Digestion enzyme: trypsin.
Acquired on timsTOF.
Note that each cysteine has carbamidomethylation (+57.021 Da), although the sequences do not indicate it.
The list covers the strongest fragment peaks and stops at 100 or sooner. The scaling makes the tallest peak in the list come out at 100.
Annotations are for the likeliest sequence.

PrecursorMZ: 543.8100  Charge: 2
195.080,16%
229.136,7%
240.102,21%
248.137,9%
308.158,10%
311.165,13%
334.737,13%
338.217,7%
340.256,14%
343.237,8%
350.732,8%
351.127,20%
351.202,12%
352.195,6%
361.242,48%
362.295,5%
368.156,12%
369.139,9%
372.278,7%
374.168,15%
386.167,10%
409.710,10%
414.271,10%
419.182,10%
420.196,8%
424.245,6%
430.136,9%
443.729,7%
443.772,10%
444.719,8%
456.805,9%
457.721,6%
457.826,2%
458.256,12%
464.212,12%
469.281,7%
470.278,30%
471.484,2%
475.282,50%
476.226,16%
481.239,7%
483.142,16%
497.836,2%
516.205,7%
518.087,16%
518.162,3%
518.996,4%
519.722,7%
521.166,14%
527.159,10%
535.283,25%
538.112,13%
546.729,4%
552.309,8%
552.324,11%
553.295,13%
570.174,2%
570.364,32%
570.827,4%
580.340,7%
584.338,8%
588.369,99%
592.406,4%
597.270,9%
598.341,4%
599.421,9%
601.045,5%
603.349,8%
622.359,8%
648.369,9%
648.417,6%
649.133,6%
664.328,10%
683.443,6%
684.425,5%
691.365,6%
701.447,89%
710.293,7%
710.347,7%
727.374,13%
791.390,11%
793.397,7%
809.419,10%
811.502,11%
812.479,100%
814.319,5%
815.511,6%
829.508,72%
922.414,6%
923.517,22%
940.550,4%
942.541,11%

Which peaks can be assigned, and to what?
361.242 y3 +TLK | 475.282 y4 +N | 588.369 y5 +L | 701.447 y6 +L | 829.508 y7 +Q | 386.167 b3 +EQQ | 343.237 y3-H2O | 458.256 y4-NH3 | 229.136 y4-H2O²⁺ | 570.364 y5-H2O | 683.443 y6-H2O | 684.425 y6-NH3 | 811.502 y7-H2O | 812.479 y7-NH3 | 940.550 y8-NH3 | 470.278 y8-H2O²⁺ | 240.102 b2-H2O | 368.156 b3-H2O | 369.139 b3-NH3 | 481.239 b4-H2O | 809.419 b7-H2O

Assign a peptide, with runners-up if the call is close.
EQQLLNTLK
Estimated probability: 99%

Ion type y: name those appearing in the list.
y3, y4, y5, y6 and y7.

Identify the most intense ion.
At m/z 812.479: y7-NH3, corresponding to the last 7 residues (QLLNTLK), charge 1+ after loss of ammonia.